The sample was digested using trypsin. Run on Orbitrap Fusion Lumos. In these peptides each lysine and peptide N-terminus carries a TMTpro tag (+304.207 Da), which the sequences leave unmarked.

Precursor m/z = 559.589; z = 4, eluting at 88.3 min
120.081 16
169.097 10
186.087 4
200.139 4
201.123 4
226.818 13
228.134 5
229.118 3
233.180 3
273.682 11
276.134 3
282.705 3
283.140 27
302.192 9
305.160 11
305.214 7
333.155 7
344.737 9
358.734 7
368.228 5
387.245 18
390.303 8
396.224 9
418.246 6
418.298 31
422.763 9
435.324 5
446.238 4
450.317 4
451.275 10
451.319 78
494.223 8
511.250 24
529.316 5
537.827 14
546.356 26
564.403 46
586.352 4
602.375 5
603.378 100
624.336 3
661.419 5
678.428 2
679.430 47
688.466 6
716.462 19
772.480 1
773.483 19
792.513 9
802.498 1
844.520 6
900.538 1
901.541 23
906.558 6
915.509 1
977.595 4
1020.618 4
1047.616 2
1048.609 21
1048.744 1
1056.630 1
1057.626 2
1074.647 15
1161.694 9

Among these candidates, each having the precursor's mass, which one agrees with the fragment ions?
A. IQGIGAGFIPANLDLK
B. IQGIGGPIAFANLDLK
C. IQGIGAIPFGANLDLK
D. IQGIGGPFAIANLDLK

It's A: IQGIGAGFIPANLDLK.

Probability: 0.99
Labelled peaks: {"y1 +K": 451.319, "y2 +L": 564.403, "y2^2": 282.705, "y3 +D": 679.430, "y4 +L": 792.513, "y5 +N": 906.558, "y6 +A": 977.595, "y7 +P": 1074.647, "y7^2": 537.827, "b1 +I": 418.298, "b2 +Q": 546.356, "b3 +G": 603.378, "b4 +I": 716.462, "b5 +G": 773.483, "b6 +A": 844.520, "b7 +G": 901.541, "b8 +F": 1048.609, "b9 +I": 1161.694, "y3-18": 661.419, "y7-18": 1056.630, "y7-17": 1057.626, "y7-17^2": 529.316, "b3-17": 586.352, "a1": 390.303, "a4": 688.466, "a8": 1020.618, "internal PA": 169.097, "internal QG": 186.087, "internal NL-28": 200.139, "internal LD-28": 201.123, "internal NL": 228.134, "internal LD": 229.118, "internal AGF": 276.134, "internal PAN": 283.140, "internal GAGF": 333.155, "internal IPAN": 396.224, "internal PANLD": 511.250, "internal PANLDL": 624.336, "F immonium": 120.081, "intact tag": 305.214}